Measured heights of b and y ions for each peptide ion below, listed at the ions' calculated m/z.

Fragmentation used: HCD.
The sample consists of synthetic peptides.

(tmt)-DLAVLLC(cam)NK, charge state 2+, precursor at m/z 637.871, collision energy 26
147.113  9 (y1)
261.156  42 (y2)
345.197  9 (b1)
421.186  45 (y3)
529.318  14 (b3)
534.270  28 (y4)
628.387  75 (b4)
647.354  14 (y5)
741.471  100 (b5)
854.555  91 (b6)
1014.586  44 (b7)
1128.628  31 (b8)

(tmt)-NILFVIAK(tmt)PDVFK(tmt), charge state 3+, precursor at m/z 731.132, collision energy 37
344.213  49 (b1)
376.276  23 (y1)
457.297  47 (b2)
523.344  20 (y2)
570.381  46 (b3)
596.379  19 (y6++)
622.413  56 (y3)
631.897  21 (y7++)
679.452  77 (b8++)
688.439  21 (y8++)
717.450  44 (b4)
737.440  8 (y4)
737.974  15 (y9++)
785.492  49 (b10++)
811.508  21 (y10++)
816.518  39 (b5)
834.492  100 (y5)
835.026  5 (b11++)
868.050  21 (y11++)
908.560  4 (b12++)
924.592  7 (y12++)
929.602  21 (b6)
1000.639  15 (b7)
1191.750  6 (y6)
1262.787  7 (y7)
1357.897  2 (b8)
1375.871  5 (y8)
1474.940  2 (y9)
1622.008  2 (y10)

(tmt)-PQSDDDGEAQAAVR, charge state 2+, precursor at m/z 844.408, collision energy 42
175.119  78 (y1)
274.187  9 (y2)
327.223  3 (b1)
345.224  11 (y3)
416.262  14 (y4)
455.282  33 (b2)
542.314  9 (b3)
544.320  7 (y5)
615.357  47 (y6)
657.341  25 (b4)
744.400  3 (y7)
772.367  23 (b5)
801.421  100 (y8)
887.394  36 (b6)
916.448  35 (y9)
944.416  22 (b7)
1031.475  23 (y10)
1073.458  31 (b8)
1144.496  18 (b9)
1146.502  4 (y11)
1233.534  7 (y12)
1272.554  6 (b10)
1343.591  4 (b11)
1361.593  1 (y13)
1414.628  1 (b12)

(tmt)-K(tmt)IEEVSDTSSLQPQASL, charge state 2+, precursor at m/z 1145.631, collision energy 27
515.282  100 (y5)
587.428  3 (b1)
643.341  7 (y6)
724.406  6 (b9++)
767.922  12 (b10++)
824.464  12 (b11++)
829.555  4 (b3)
888.493  96 (b12++)
937.020  4 (b13++)
1001.049  18 (b14++)
1036.567  21 (b15++)
1057.666  5 (b5)
1080.083  8 (b16++)
1146.564  15 (y11)
1259.725  11 (b7)
1647.921  8 (b11)
1775.979  23 (b12)